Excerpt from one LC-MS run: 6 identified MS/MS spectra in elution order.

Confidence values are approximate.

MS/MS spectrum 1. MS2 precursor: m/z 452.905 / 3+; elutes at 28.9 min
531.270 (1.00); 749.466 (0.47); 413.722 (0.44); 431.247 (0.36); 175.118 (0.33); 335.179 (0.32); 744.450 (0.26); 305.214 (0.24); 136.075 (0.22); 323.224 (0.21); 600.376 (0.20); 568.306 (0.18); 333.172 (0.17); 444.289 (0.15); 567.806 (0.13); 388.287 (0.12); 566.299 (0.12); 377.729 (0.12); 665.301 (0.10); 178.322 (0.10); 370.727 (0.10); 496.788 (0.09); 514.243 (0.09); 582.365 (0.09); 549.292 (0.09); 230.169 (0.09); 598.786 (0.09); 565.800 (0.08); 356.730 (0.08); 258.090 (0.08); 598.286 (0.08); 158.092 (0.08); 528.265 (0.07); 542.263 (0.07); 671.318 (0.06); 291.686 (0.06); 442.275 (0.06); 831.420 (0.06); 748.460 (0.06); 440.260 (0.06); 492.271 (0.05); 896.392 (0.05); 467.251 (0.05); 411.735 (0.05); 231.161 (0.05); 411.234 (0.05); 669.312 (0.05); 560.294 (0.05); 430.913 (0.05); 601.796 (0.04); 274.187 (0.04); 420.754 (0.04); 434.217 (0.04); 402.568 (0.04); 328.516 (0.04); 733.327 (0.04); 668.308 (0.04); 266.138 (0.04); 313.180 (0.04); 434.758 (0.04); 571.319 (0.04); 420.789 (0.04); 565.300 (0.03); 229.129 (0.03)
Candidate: [TMTpro]-RYSDPC[Carbamidomethyl]VR (almost certain)
Elemental formula: C51[13C]7H94N16[15N]2O17S | Theoretical neutral mass: 1355.6941 Da | Matched intensity: 35% | Species: Homo sapiens | Order taken from the database: S3-D4
Peak identities: y4 = 531.270; b4++ = 413.722; y1 = 175.118; tag ion = 305.214; immonium Y = 136.075; y4-NH3 = 514.243; y1-NH3 = 158.092; b6++ = 542.263; y7 = 896.392; b1++ = 231.161; y2 = 274.187; y3 = 434.217; y6 = 733.327; y4++ = 266.138

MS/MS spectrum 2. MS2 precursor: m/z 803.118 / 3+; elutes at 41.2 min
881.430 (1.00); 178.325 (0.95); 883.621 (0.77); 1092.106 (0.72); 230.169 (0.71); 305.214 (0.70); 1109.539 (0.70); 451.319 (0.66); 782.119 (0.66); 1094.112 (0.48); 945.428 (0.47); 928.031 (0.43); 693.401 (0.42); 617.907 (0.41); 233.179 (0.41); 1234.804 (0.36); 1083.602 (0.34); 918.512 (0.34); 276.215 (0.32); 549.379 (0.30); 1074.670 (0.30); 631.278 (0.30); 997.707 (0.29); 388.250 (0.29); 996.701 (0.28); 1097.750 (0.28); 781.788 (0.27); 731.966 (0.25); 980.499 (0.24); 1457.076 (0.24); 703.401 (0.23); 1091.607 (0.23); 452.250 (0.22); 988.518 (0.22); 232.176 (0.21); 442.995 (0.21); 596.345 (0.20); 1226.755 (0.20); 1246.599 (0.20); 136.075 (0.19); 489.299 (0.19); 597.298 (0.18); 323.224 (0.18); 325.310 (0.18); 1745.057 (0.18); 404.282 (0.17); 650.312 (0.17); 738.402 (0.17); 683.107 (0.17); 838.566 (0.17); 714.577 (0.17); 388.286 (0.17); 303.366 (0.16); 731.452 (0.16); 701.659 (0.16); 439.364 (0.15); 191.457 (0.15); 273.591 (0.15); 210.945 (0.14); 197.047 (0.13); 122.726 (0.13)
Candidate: [TMTpro]-M[Oxidation]TNYDVEHTIK[TMTpro]K[TMTpro] (almost certain)
Elemental formula: C88[13C]21H178N20[15N]6O31S | Theoretical neutral mass: 2406.3399 Da | Matched intensity: 47% | Species: Homo sapiens | Order taken from the database: N3-D5, V6-E7
Peak identities: b5-CH4SO = 881.430; y2 = 883.621; tag ion = 305.214; b7-CH4SO = 1109.539; y1 = 451.319; prec-CH4SO+++ M+1 = 782.119; b5 = 945.428; y10++ = 928.031; y5++ = 617.907; y5 = 1234.804; y4++ = 549.379; y3 M+1 = 997.707; y3 = 996.701; y4 = 1097.750; prec-CH4SO+++ = 781.788; y7++ = 731.966; b6-CH4SO = 980.499; b1 = 452.250; b8-CH4SO = 1246.599; immonium Y = 136.075; b2-CH4SO = 489.299; b3-NH3 = 650.312

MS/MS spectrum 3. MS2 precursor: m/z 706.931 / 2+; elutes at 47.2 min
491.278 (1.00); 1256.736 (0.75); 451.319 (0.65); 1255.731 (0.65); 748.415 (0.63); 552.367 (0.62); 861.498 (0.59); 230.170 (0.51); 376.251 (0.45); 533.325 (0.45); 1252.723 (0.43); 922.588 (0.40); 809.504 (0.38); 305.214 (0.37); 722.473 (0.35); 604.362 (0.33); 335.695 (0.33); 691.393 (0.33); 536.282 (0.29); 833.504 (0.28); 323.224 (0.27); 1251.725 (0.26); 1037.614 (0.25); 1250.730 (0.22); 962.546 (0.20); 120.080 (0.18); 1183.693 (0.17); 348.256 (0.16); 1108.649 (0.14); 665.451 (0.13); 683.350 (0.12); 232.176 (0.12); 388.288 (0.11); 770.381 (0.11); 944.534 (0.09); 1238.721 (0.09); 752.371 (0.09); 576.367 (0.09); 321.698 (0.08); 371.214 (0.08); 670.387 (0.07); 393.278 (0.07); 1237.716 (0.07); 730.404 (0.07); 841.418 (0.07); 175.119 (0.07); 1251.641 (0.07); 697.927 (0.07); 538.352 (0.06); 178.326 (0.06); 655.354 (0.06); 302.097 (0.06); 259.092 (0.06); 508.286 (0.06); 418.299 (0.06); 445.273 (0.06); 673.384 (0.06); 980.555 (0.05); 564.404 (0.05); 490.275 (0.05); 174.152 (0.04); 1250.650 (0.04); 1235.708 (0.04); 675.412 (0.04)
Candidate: [TMTpro]-ADLSGITK[TMTpro] (almost certain)
Elemental formula: C50[13C]14H111N11[15N]4O19 | Theoretical neutral mass: 1411.8532 Da | Matched intensity: 53% | Order taken from the database: none
Peak identities: b2 = 491.278; y1 = 451.319; b5 = 748.415; y2 = 552.367; b6 = 861.498; b1 = 376.251; y6 = 922.588; y5 = 809.504; tag ion = 305.214; y4 = 722.473; b3 = 604.362; b4 = 691.393; a6 = 833.504; y7 = 1037.614; b7 = 962.546; a1 = 348.256; y3 = 665.451; b7-H2O = 944.534; a3 = 576.367; b5-H2O = 730.404; prec-H2O++ = 697.927; b4-H2O = 673.384

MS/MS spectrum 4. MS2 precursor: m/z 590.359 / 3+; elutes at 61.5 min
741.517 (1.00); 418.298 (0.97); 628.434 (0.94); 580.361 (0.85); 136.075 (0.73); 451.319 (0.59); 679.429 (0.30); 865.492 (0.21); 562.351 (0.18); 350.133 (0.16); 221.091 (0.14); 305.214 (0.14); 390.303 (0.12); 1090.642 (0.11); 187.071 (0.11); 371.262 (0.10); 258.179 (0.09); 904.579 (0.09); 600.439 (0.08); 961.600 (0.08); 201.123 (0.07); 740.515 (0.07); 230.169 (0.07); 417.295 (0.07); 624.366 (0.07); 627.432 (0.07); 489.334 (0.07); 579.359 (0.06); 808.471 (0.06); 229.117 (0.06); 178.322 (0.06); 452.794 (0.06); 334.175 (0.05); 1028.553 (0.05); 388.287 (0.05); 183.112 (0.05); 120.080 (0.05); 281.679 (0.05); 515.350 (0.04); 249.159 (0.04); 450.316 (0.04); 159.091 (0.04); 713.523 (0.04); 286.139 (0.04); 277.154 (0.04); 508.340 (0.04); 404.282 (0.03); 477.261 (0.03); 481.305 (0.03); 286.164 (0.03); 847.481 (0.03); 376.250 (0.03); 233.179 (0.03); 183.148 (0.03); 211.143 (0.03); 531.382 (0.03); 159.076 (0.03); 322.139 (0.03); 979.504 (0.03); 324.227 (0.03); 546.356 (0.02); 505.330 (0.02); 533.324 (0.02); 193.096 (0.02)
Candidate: [TMTpro]-IPILYGEVEK[TMTpro] (almost certain)
Elemental formula: C71[13C]14H139N13[15N]4O22 | Theoretical neutral mass: 1768.0632 Da | Matched intensity: 84% | Species: Homo sapiens | Order taken from the database: none
Peak identities: b4 = 741.517; b1 = 418.298; b3 = 628.434; y2 = 580.361; immonium Y = 136.075; y1 = 451.319; y3 = 679.429; y5 = 865.492; y2-H2O = 562.351; internal YGE = 350.133; internal YG = 221.091; tag ion = 305.214; a1 = 390.303; b7 = 1090.642; internal GE = 187.071; b5 = 904.579; a3 = 600.439; b6 = 961.600; internal EV-CO = 201.123; y4 = 808.471; internal EV = 229.117; internal LYG = 334.175; y6 = 1028.553; y2-H2O++ = 281.679; b2 = 515.350; internal LY-CO = 249.159; a4 = 713.523; internal GEV = 286.139; internal LY = 277.154; y5-H2O = 847.481; internal PI-CO = 183.148; internal PI = 211.143; internal GE-CO = 159.076; internal PIL = 324.227; internal YG-CO = 193.096

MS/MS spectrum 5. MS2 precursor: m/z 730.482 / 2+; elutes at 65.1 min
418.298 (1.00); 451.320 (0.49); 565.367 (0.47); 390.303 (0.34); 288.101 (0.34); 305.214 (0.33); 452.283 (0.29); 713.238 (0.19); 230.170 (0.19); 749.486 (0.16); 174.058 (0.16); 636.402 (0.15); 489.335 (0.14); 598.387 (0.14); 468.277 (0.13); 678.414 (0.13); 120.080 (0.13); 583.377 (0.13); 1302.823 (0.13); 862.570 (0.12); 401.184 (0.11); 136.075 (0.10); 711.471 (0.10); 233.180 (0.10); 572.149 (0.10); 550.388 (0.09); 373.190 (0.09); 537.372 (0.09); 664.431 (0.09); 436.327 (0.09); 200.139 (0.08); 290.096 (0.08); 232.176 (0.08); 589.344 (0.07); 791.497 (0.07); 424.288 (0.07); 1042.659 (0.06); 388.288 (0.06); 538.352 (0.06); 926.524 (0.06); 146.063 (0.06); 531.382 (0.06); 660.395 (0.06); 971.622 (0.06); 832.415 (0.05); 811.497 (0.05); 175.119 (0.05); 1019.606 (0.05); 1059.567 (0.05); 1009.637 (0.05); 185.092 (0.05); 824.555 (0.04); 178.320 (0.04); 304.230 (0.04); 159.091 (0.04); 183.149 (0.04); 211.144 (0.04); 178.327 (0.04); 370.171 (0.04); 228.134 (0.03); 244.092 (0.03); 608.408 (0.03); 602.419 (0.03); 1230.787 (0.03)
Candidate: [TMTpro]-LAFLLFK[TMTpro] (almost certain)
Elemental formula: C61[13C]14H120N10[15N]4O14 | Theoretical neutral mass: 1458.9460 Da | Matched intensity: 43% | Species: Homo sapiens | Order taken from the database: none
Peak identities: b1 = 418.298; y1 = 451.320; a1 = 390.303; tag ion = 305.214; b4 = 749.486; b3 = 636.402; b2 = 489.335; y2 = 598.387; immonium F = 120.080; b5 = 862.570; y3 = 711.471; y6 = 1042.659; y5 = 971.622; b6 = 1009.637; y4 = 824.555; a3 = 608.408

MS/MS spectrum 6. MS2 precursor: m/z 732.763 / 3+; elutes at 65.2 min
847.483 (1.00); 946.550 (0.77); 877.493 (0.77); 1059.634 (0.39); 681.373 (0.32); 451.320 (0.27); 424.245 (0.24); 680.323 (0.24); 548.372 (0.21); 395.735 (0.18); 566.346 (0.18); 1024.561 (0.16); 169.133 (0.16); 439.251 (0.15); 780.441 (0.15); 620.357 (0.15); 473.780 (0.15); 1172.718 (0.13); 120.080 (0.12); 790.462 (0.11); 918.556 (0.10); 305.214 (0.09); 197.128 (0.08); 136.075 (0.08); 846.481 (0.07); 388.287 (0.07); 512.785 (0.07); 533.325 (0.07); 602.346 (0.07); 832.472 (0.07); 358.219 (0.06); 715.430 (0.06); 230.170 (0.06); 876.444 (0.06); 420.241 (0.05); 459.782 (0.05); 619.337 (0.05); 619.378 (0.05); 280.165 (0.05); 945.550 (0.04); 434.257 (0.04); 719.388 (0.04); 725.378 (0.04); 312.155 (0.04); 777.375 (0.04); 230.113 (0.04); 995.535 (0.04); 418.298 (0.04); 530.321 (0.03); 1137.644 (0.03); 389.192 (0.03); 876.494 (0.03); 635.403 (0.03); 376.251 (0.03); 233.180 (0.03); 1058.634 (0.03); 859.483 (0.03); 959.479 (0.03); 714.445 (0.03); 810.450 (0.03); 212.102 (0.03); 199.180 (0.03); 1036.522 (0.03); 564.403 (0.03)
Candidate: [TMTpro]-DLSLGGVLLFPVDDK[TMTpro] (almost certain)
Elemental formula: C89[13C]14H168N18[15N]4O29 | Theoretical neutral mass: 2195.2699 Da | Matched intensity: 70% | Species: Homo sapiens | Order taken from the database: L4-G5
Peak identities: b6 = 847.483; b7 = 946.550; y5 = 877.493; b8 = 1059.634; y3 = 681.373; y1 = 451.320; y2 = 566.346; y6 = 1024.561; internal PV-CO = 169.133; y5++ = 439.251; y4 = 780.441; b3 = 620.357; b9 = 1172.718; immonium F = 120.080; b5 = 790.462; a7 = 918.556; tag ion = 305.214; internal PV = 197.128; y6++ = 512.785; b2 = 533.325; b3-H2O = 602.346; b4-H2O = 715.430; b1 = 420.241; internal PVD = 312.155; y7 = 1137.644; y5-H2O = 859.483

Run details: The origin of the sample is Homo sapiens. The study tests whether the multi-kinase inhibitor Regorafenib acts through DHODH inhibition in neuroblastoma. Proteomes of SK-N-BE(2)C cells treated with Regorafenib or DMSO were compared with DHODH shRNA knockdown and LacZ control cells, three biological replicates each. All samples were multiplexed in one TMTpro 18-plex set and fractionated. Conditions of this sample: strain: SK-N-BE(2)C; material: cells; medium: DMEM with 10% fetal bovine serum; mixed conditions: Regorafenib vs DMSO vehicle, DHODH shRNA knockdown vs LacZ control; fraction: fraction 7. The digestion used trypsin. MS/MS on Orbitrap Fusion Lumos, fragmentation by HCD.